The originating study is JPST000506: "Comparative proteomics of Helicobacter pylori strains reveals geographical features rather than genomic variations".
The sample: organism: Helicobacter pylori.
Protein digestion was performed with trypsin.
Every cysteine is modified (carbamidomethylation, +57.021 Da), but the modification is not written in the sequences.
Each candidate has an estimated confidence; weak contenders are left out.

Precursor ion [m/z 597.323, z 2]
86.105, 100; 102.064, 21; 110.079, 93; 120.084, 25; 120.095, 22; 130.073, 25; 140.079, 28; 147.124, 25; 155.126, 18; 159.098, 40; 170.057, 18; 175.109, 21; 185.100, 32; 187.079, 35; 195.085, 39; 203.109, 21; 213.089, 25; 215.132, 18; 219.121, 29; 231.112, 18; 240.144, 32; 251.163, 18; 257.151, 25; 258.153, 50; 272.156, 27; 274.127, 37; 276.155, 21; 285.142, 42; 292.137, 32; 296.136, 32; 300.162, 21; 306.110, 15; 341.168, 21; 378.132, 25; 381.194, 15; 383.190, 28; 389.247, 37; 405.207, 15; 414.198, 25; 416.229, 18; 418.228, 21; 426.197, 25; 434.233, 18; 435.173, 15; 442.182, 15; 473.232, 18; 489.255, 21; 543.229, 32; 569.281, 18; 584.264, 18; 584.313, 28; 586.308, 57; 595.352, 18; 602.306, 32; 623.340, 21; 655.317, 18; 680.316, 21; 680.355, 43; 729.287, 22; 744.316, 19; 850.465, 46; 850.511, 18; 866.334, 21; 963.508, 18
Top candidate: ETLGLGSFIEK
Probability correct: 99%
Modifications: none
Elemental formula: C54H88N12O18
Cleavages seen: 4 of 10
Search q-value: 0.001
Precursor neutral mass: 1192.631 Da
Order not fixed by the main ion series: E1-L3, G4-L5, S7-I9, E10-K11
Annotation: 213.09 = b(2)-18 | 276.16 = y(2) | 383.19 = b(4)-18 | 623.34 = y(5) | 680.36 = y(6) | 850.47 = y(8)